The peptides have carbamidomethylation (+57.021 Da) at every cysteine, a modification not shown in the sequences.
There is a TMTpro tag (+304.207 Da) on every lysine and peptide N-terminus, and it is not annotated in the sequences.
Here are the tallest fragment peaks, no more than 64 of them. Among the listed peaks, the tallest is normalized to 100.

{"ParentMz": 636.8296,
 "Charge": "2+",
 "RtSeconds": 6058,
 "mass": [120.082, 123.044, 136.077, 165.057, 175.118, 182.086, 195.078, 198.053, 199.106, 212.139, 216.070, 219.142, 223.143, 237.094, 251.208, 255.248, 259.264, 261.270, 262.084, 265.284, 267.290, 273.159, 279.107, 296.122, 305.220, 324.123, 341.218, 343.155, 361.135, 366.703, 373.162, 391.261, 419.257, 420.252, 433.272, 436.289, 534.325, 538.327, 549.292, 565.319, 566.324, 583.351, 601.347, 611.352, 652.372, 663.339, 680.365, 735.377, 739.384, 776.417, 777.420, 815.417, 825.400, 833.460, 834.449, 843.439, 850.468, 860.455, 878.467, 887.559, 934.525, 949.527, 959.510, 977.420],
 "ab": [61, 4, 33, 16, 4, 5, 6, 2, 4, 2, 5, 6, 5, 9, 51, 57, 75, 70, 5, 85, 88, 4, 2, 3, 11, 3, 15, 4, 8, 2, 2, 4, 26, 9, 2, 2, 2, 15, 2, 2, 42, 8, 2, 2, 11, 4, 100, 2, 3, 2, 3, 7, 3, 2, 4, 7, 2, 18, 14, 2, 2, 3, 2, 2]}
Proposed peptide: NFNPTVNY 98%
Residues the ladder does not order: N7-Y8
Peak identities: b3 (680.37), imm(F) (120.08), b2 (566.32), imm(Y) (136.08), b1 (419.26), b5-H2O (860.46), a2 (538.33), b5 (878.47), a3 (652.37), a1 (391.26), b3-NH3 (663.34), b4 (777.42), y2 (296.12), a5 (850.47), b2-NH3 (549.29)

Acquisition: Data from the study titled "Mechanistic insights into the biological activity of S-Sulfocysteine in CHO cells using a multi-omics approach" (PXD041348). The sample derives from Cricetulus griseus. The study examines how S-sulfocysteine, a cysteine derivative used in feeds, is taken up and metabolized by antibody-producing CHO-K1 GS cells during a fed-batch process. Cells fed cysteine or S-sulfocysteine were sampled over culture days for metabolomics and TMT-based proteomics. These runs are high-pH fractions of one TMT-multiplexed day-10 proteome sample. The sample: run type: fraction series; strain: CHO-K1 GS; material: cells; extract: tryptic peptides, high pH reversed-phase fraction; fraction: fraction 2. enzyme=trypsin. Analysis was carried out on timsTOF Pro.